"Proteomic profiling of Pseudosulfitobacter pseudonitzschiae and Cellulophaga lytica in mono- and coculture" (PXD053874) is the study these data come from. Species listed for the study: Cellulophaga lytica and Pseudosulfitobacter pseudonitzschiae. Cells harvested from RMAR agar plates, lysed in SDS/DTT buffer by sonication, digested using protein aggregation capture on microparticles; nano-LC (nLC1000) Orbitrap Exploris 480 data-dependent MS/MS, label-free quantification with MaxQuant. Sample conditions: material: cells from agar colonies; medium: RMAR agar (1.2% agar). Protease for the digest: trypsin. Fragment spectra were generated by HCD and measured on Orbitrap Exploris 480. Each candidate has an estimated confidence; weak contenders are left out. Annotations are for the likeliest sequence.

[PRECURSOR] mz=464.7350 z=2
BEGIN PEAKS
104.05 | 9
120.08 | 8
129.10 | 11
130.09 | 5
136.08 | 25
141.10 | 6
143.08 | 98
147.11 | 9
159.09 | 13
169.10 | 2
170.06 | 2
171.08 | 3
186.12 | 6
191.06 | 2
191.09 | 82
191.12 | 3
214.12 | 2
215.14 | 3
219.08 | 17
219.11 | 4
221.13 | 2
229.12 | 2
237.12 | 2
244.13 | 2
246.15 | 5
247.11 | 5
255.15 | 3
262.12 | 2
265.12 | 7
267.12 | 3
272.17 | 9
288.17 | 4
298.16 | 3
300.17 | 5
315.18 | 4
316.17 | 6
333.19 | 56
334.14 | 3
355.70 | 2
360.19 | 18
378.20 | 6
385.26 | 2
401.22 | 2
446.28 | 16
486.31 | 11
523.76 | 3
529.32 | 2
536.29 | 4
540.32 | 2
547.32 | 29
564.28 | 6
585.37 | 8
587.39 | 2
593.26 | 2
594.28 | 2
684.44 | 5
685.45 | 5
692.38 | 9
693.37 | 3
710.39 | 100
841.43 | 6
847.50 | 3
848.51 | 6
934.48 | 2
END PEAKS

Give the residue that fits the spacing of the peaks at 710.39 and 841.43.
Observed 131.04, residue mass 131.04, matched to methionine (M).

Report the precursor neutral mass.
Taking the proton mass 1.00728 off the m/z and then multiplying by 2 gives 927.455 Da.

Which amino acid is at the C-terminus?
Lysine [K].

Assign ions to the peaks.
- y1 +K, 147.11
- y2 +W, 333.19
- y3 +I, 446.28
- y4 +T, 547.32
- y5 +Y, 710.39
- y5 2+, 355.70
- y6 +M, 841.43
- b2 +SM, 219.08
- y1-H2O, 129.10
- y1-NH3, 130.09
- y2-H2O, 315.18
- y2-NH3, 316.17
- y4-H2O, 529.32
- y5-H2O, 692.38
- a2, 191.09
- TI internal, 215.14
- YT-CO internal, 237.12
- YT-H2O internal, 247.11
- YT internal, 265.12
- IW-CO internal, 272.17
- IW internal, 300.17
- YTI-H2O internal, 360.19
- YTI internal, 378.20
- TIW internal, 401.22
- YTIW internal, 564.28
- immonium M, 104.05
- immonium Y, 136.08
- immonium W, 159.09

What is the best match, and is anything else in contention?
{"SMYTIWK": "high, 99%"}

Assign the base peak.
m/z 710.39 is due to y5, that is, the last 5 residues (YTIWK), charge 1+.

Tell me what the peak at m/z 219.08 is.
That peak, m/z 219.08, is b2: the first 2 residues (SM), charge 1+.

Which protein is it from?
Cytochrome c domain-containing protein (Celly_0453, F0R9G6, Cellulophaga lytica), residues 938 to 944.

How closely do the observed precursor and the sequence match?
We calculate m/z 464.7335, so the error is +3.3 ppm.